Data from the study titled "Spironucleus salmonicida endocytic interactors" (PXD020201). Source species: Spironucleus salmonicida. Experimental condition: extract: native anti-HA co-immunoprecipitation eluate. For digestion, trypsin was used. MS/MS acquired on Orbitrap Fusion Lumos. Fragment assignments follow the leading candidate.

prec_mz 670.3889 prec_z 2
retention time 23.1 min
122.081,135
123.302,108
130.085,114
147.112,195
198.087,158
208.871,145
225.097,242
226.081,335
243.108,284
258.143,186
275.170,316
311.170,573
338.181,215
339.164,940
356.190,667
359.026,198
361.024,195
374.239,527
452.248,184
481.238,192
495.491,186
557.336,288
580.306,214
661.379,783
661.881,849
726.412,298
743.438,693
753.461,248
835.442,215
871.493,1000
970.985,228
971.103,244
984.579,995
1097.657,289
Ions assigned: y1-NH3 at 130.09, y1 at 147.11, b2-H2O at 225.10, b2-NH3 at 226.08, b2 at 243.11, y2-NH3 at 258.14, y2 at 275.17, b3-H2O at 338.18, b3-NH3 at 339.16, b3 at 356.19, y3 at 374.24, b4-NH3 at 452.25, b5-NH3 at 580.31, prec-H2O++ at 661.38, prec-H2O++ isotope at 661.88, y6-NH3 at 726.41, y6 at 743.44, b7-H2O at 835.44, y7 at 871.49, y8 at 984.58, y9 at 1097.66
Top hit: QNILQQQIVQK
Match probability: 0.99
Runners-up: none found
Calculated monoisotopic mass: 1338.7619 Da | Mass error: +1.0 ppm | Explained intensity: 77% | Bond coverage: 7 of 10 | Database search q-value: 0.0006 | Source protein: Uncharacterized protein (SS50377_13577, V6LS27) | Species: Spironucleus salmonicida | Precursor neutral mass: 1338.763 Da | Order not shown by the fragments: Q1-N2, Q6-I8